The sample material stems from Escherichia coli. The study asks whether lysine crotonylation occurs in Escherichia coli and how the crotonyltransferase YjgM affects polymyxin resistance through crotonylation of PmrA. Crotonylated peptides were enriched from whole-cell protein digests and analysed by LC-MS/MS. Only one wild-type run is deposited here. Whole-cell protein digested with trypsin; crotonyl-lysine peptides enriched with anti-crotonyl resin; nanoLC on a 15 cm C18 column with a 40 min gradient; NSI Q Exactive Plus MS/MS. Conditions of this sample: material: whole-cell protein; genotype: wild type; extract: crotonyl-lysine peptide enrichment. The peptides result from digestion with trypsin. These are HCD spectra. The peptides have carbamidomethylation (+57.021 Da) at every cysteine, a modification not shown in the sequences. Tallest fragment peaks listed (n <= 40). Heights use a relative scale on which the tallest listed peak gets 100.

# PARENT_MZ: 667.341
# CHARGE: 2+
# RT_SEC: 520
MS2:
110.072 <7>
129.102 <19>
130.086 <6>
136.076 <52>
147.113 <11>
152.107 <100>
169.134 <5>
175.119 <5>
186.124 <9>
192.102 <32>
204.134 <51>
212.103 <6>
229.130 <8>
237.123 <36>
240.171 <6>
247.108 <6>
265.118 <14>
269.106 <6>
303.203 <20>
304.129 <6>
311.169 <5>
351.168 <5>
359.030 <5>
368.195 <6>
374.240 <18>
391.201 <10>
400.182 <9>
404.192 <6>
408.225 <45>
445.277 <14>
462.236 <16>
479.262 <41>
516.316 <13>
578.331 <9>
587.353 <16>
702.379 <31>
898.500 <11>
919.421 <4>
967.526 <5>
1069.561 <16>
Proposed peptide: YTGNK(cr)DAAAAVGK
Confidence: almost certain
Chemical formula: C58H92N16O20; Theoretical neutral mass: 1332.6674 Da; Explained intensity: 52%; Bond coverage: 10 of 12; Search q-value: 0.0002; Organism: Escherichia coli; Observed mass: 1332.667 Da; Order taken from the database: Y1-T2, G3-N4
Fragment assignments: 136.076 [imm Y]; 204.134 [y2]; 237.123 [a2]; 702.379 [y8]; 303.203 [y3]; 129.102 [y1-H2O]; 374.240 [y4]; 587.353 [y7]; 1069.561 [y11]; 445.277 [y5]; 265.118 [b2]; 516.316 [y6]; 147.113 [y1]; 898.500 [y9]; 186.124 [y2-H2O]; 247.108 [b2-H2O]; 368.195 [GNK(cr) internal]; 304.129 [b3-H2O]; 130.086 [y1-NH3]; 311.169 [NK(cr) internal]